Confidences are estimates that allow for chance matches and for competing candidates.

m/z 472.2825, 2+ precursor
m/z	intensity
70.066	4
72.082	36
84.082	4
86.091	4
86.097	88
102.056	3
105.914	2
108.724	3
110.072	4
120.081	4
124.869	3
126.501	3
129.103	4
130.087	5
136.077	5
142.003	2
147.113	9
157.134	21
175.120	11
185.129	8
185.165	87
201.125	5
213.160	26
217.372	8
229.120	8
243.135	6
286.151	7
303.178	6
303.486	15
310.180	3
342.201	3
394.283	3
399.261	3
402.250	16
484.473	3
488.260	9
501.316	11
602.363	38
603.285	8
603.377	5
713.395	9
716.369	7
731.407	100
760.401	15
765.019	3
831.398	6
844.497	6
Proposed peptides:
#1 VIETVVQR (prob. 99%)
Calculated mass: 942.5498 Da
Mass error: +0.7 ppm
Share of listed intensity explained: 72%
Backbone bonds with an ion: 7 of 7
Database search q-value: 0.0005
From protein: procollagen-proline 4-dioxygenase (PH4alphaEFB, Q9VA69)
Residues: 404-411
Annotated peaks: 72.082 is immonium V, 86.097 is immonium L/I, 102.056 is immonium E, 175.120 is y1, 185.165 is a2, 201.125 is int TV, 213.160 is b2, 243.135 is int IE, 286.151 is y2-NH3, 303.178 is y2, 342.201 is b3, 402.250 is y3, 501.316 is y4, 602.363 is y5, 713.395 is y6-H2O, 731.407 is y6, 844.497 is y7

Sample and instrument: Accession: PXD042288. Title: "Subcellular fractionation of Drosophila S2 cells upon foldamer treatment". The sample material stems from Drosophila melanogaster. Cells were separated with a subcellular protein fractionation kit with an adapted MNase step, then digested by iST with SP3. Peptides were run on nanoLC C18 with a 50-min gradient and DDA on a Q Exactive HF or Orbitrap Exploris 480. Experimental condition: material: cultured cells; medium: Schneider's Drosophila medium; time: 48 h. Cleaved with trypsin. For these measurements the instrument was Q Exactive HF and fragmentation was done by HCD.